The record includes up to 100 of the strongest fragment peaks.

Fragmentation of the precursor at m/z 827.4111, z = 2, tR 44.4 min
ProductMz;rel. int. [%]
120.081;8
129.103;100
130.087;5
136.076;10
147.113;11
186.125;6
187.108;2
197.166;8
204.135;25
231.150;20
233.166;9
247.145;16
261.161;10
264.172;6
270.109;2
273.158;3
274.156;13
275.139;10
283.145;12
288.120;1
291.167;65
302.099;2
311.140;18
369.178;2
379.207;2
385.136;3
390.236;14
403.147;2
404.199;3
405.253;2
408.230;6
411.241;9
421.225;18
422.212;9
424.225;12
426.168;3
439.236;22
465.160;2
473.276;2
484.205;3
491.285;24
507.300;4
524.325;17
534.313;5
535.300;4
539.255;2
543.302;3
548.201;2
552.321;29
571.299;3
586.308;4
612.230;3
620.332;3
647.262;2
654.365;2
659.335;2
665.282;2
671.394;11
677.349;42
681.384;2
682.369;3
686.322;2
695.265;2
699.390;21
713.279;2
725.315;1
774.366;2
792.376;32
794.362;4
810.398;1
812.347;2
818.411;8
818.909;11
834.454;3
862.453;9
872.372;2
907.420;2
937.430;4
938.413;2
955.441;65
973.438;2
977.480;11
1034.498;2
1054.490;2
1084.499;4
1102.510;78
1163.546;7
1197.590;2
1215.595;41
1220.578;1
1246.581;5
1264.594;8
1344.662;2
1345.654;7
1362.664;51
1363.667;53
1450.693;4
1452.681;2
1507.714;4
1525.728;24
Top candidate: KYFLFYDGETVSGK
Reliability: firm, 99%
PTMs: none
Elemental formula: C79H112N16O23
Monoisotopic mass: 1652.8086 Da
Matched intensity: 90%
Backbone bonds with an ion: 13 of 13
From protein: Vacuolar protein sorting-associated protein 26B (VPS26B, Q4G0F5)
Assigned peaks: 147.113 = y1; 204.135 = y2; 291.167 = y3; 390.236 = y4; 491.285 = y5; 620.332 = y6; 677.349 = y7; 792.376 = y8; 955.441 = y9; 1102.510 = y10; 1215.595 = y11; 1362.664 = y12; 1525.728 = y13; 439.236 = b3; 552.321 = b4; 699.390 = b5; 862.453 = b6; 977.480 = b7; 1034.498 = b8; 1163.546 = b9; 1264.594 = b10; 1363.667 = b11; 1450.693 = b12; 1507.714 = b13; 129.103 = y1-H2O; 130.087 = y1-NH3; 186.125 = y2-H2O; 187.108 = y2-NH3; 273.158 = y3-H2O; 473.276 = y5-H2O; 659.335 = y7-H2O; 774.366 = y8-H2O; 937.430 = y9-H2O; 938.413 = y9-NH3; 1084.499 = y10-H2O; 1197.590 = y11-H2O; 1344.662 = y12-H2O; 274.156 = b2-H2O; 275.139 = b2-NH3; 421.225 = b3-H2O; 422.212 = b3-NH3; 534.313 = b4-H2O; 681.384 = b5-H2O; 682.369 = b5-NH3; 1246.581 = b10-H2O; 1345.654 = b11-H2O; 264.172 = a2; 411.241 = a3; 524.325 = a4; 671.394 = a5; 834.454 = a6; 818.411 = precursor-H2O^2; 818.909 = precursor-NH3^2; 233.166 = int. FL-CO; 261.161 = int. FL; 270.109 = int. GET-H2O; 283.145 = int. YF-CO; 288.120 = int. GET; 302.099 = int. DGE; 311.140 = int. YF; 403.147 = int. DGET; 408.230 = int. FLF; 424.225 = int. YFL; 426.168 = int. FYD; 465.160 = int. YDGE; 539.255 = int. LFYD; 120.081 = imm. F; 136.076 = imm. Y

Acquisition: Material from Homo sapiens was analysed. Fragmentation type: HCD.